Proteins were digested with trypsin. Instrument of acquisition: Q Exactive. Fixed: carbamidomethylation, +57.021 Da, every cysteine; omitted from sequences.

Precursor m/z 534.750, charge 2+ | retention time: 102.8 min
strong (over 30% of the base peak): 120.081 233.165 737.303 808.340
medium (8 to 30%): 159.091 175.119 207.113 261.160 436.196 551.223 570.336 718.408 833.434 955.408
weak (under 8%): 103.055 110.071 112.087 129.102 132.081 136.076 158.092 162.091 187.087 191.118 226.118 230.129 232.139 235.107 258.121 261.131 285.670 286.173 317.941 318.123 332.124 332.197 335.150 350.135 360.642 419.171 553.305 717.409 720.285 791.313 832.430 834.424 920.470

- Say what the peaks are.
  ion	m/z
imm. R-NH3	112.087
imm. F	120.081
y_1-NH3	158.092
imm. W	159.091
y_1	175.119
a_2	233.165
b_2	261.160
y_2-NH3	318.123
b_3	332.197
y_2	335.150
y_5-NH3(2+)	360.642
y_3-NH3	419.171
y_3	436.196
y_4	551.223
y_5	737.303
y_6-NH3	791.313
y_6	808.340
y_7	955.408

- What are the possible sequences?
  LFAWDTCR (confident, 99%)
Likely co-fragmented peptide: FSDFPQLGR (2+), giving y_2 232.139, b_2 235.107, b_3 350.135, y_5 570.336, y_6 717.409, y_7 832.430